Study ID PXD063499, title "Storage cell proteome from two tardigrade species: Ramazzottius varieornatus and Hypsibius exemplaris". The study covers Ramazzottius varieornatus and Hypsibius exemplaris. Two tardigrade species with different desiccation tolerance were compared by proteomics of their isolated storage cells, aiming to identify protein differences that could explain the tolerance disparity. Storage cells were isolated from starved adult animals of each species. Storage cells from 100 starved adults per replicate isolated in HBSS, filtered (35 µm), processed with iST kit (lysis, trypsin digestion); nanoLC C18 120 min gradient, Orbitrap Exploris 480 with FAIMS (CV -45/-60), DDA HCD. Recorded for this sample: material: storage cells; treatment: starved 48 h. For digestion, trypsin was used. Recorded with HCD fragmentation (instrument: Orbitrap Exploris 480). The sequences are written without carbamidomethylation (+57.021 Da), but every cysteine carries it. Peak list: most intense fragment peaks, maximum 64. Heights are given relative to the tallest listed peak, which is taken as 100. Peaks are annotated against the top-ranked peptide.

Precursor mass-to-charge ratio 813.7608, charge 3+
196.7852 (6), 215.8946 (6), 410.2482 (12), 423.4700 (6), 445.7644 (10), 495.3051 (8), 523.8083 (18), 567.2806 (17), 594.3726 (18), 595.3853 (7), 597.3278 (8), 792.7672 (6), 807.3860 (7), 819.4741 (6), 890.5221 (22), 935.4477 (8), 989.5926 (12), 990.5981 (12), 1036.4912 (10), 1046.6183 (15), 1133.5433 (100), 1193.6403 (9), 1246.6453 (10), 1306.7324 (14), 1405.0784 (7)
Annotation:
y7: 807.3860
y8: 935.4477
y9: 1036.4912
y10: 1133.5433
y10++: 567.2806
b5: 495.3051
b6: 594.3726
b9++: 410.2482
b10: 890.5221
b10++: 445.7644
b11: 989.5926
b12: 1046.6183
b12++: 523.8083
b13: 1193.6403
b13++: 597.3278
b14: 1306.7324
b11 isotope: 990.5981
Shortlist:
* RPAGLVPGAAVGM(+15.99)IPTQSSETEVR, 90%
Modifications: oxidation on M13
Molecular formula: C103H175N31O35S
Error: +0.7 ppm
Explained intensity: 85%
Cleavages seen: 11 of 23
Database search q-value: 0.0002
Taxon: Ramazzottius varieornatus
Residues the ladder does not order: R1-L5, P7-A9, S18-R24